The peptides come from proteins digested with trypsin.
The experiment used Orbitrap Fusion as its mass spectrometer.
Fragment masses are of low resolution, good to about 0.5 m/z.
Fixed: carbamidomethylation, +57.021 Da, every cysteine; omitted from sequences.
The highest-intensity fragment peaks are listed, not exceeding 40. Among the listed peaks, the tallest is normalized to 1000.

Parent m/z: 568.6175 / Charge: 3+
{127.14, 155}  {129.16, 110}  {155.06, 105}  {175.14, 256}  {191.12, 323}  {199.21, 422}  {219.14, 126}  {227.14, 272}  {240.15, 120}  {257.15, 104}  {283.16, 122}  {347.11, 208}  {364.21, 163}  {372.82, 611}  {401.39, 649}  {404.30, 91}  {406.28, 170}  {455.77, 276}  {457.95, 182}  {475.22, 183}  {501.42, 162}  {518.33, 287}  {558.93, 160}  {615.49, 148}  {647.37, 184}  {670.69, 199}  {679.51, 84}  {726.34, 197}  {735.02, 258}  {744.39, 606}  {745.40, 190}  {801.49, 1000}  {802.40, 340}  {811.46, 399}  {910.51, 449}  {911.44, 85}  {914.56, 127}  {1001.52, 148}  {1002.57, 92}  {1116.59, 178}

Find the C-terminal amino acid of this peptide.
R, arginine.

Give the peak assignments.
ion	m/z
y1 +R	175.14
y3 +TK	404.30
y4 +N	518.33
y5 +E	647.37
y6 +P	744.39
y7 +G	801.49
y7^2+	401.39
y8 +L	914.56
y8^2+	457.95
y9 +S	1001.52
y9^2+	501.42
y10 +D	1116.59
y10^2+	558.93
y11^2+ +I	615.49
y12^2+ +Q	679.51
b2 +M(ox)A	219.14
b3 +Q	347.11
b4 +Q	475.22
y6-H2O	726.34
a2	191.12
y6^2+ or y10^3+	372.82
y6 M+1	745.40
y7 M+1	802.40
y9 M+1	1002.57

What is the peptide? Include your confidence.
* M(ox)AQQIDSLGPENTKR (confident)

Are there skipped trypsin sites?
1, on the C-terminal side of K14.